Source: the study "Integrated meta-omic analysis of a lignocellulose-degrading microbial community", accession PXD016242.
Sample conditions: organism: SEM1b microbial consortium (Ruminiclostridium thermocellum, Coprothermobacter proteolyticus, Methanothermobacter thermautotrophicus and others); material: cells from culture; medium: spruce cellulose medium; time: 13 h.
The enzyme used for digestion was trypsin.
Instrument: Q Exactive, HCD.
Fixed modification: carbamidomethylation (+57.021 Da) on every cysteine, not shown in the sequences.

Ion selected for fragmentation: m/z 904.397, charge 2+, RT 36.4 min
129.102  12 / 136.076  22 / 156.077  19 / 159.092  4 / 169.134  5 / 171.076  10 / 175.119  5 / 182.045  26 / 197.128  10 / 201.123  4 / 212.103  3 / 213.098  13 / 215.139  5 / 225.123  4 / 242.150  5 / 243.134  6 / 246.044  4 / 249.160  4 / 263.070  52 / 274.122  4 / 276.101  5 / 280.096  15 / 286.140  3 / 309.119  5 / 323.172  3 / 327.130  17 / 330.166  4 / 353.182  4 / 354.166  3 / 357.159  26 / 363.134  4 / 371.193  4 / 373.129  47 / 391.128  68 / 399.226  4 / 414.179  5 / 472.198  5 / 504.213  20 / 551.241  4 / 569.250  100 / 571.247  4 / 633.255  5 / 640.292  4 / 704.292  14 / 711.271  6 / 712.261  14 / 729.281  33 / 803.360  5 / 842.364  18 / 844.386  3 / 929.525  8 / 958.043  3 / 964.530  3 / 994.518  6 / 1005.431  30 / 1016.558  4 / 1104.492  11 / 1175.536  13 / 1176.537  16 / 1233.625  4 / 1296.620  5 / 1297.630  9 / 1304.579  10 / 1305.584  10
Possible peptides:
#1 DM[Oxidation]QLEAVYICPVCGH: 0.99
Elemental formula: C76H118N20O25S3
Theoretical neutral mass: 1806.7739 Da
Matched intensity: 77%
Cleavages seen: 13 of 14
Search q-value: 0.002
Protein's organism: Acetivibrio thermocellus
Measured neutral mass: 1806.779 Da
Peptide ends: one end was not made by the enzyme
Stretches of unproven order: D1-M2
What each peak is:
mz,ion
156.077,y1 +H
213.098,y2 +G
373.129,y3 +C
472.198,y4 +V
569.250,y5 +P
729.281,y6 +C
842.364,y7 +I
1005.431,y8 +Y
1104.492,y9 +V
1175.536,y10 +A
1304.579,y11 +E
263.070,b2 +DM[Oxidation]
391.128,b3 +Q
504.213,b4 +L
633.255,b5 +E
704.292,b6 +A
803.360,b7 +V
327.130,b3-CH4SO
640.292,b6-CH4SO
363.134,a3
169.134,PV-CO internal
197.128,PV internal
215.139,LE-CO internal
225.123,LE-H2O internal
242.150,QL internal
243.134,LE internal
274.122,IC internal
276.101,M[Oxidation]Q internal
353.182,QLE-H2O internal
357.159,CPV internal
371.193,QLE internal
414.179,PVCG internal
136.076,immonium Y
1176.537,y10 M+1
1305.584,y11 M+1